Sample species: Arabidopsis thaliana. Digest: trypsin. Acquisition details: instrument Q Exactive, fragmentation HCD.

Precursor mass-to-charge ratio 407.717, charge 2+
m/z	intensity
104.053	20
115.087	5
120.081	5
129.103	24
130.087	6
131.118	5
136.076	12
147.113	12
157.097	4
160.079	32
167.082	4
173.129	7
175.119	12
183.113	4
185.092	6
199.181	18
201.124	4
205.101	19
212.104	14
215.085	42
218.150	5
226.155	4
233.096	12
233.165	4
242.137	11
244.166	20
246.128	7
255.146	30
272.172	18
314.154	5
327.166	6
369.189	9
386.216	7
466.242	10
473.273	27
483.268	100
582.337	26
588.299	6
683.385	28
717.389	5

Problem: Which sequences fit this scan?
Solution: MTVPNPR (99%)

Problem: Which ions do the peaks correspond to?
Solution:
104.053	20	immonium M
115.087	5	unassigned
120.081	5	unassigned
129.103	24	unassigned
130.087	6	unassigned
131.118	5	unassigned
136.076	12	unassigned
147.113	12	unassigned
157.097	4	unassigned
160.079	32	unassigned
167.082	4	unassigned
173.129	7	internal-TV-CO
175.119	12	y1
183.113	4	internal-TV-H2O
185.092	6	unassigned
199.181	18	unassigned
201.124	4	internal-TV
205.101	19	a2
212.104	14	internal-PN
215.085	42	b2-H2O
218.150	5	unassigned
226.155	4	unassigned
233.096	12	b2
233.165	4	unassigned
242.137	11	y4^2
244.166	20	unassigned
246.128	7	unassigned
255.146	30	y2-NH3
272.172	18	y2
314.154	5	b3-H2O
327.166	6	unassigned
369.189	9	y3-NH3
386.216	7	y3
466.242	10	y4-NH3
473.273	27	unassigned
483.268	100	y4
582.337	26	y5
588.299	6	unassigned
683.385	28	y6
717.389	5	unassigned

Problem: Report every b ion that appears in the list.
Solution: b2.